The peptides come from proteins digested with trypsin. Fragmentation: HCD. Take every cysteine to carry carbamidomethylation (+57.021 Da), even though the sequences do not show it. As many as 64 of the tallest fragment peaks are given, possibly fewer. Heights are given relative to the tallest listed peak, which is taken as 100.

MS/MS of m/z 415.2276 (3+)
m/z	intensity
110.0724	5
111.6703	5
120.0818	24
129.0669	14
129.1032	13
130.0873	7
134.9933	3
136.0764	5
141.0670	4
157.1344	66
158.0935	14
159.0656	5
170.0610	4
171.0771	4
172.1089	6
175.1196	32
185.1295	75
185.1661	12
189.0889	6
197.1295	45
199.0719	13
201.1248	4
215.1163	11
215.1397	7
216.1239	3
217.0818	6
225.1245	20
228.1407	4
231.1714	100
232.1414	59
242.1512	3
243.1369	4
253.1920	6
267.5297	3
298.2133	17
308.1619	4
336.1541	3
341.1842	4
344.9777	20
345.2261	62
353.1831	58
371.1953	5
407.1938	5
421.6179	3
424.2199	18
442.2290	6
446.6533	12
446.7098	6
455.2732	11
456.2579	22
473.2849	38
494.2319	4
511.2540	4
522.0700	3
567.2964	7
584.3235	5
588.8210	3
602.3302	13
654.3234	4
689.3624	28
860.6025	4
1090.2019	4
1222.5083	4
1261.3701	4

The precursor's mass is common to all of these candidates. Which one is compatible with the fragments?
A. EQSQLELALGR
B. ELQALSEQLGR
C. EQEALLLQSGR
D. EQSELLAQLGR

ELQALSEQLGR, choice B. Matches among the b and y ions: 3 for A, 9 for B, 2 for C and 4 for D.

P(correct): 99%
What each peak is:
ion	m/z
internal-AL-CO	157.1344
y1-NH3	158.0935
y1	175.1196
internal-AL	185.1295
internal-SE-CO	189.0889
internal-SE-H2O	199.0719
internal-LS	201.1248
y2-NH3	215.1163
a2	215.1397
internal-SE	217.0818
b2-H2O	225.1245
y2	232.1414
internal-LQ	242.1512
b2	243.1369
y3	345.2261
b3-H2O	353.1831
b3	371.1953
b4-H2O	424.2199
b4	442.2290
y4-H2O	455.2732
y4-NH3	456.2579
y4	473.2849
y5-H2O	584.3235
y5	602.3302
y6	689.3624